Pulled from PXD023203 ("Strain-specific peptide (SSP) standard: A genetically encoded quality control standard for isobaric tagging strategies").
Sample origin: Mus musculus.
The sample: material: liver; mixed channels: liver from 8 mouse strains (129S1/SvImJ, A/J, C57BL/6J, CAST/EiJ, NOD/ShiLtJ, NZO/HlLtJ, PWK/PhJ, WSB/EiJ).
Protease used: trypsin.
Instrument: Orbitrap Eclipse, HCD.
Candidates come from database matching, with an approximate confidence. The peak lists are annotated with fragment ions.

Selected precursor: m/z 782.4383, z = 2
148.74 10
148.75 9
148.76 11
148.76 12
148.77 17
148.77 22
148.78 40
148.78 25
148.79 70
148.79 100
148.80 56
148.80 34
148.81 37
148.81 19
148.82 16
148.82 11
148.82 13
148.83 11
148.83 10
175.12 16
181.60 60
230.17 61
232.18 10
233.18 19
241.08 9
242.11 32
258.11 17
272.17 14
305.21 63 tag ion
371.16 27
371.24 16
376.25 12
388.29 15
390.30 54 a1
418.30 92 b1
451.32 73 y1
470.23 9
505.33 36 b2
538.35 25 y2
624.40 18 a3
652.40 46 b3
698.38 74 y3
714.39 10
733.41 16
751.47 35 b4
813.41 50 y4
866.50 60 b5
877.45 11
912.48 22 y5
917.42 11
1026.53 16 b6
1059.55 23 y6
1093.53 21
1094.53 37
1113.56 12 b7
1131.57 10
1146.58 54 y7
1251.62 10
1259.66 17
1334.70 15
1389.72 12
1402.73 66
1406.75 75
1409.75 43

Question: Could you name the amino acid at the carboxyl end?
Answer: K, lysine.

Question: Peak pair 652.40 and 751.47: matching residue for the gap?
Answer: It works out to 99.07, which fits valine (V) (residue mass 99.07).

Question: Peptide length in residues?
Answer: A total of 8 residues.

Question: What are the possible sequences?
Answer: (+304.21)-ISFVDC(+57.02)SK(+304.21)
Reliability: 99%

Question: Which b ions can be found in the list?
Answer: b1, b2, b3, b4, b5, b6 and b7.

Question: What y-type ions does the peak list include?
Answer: y1, y2, y3, y4, y5, y6 and y7.

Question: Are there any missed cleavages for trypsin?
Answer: None present.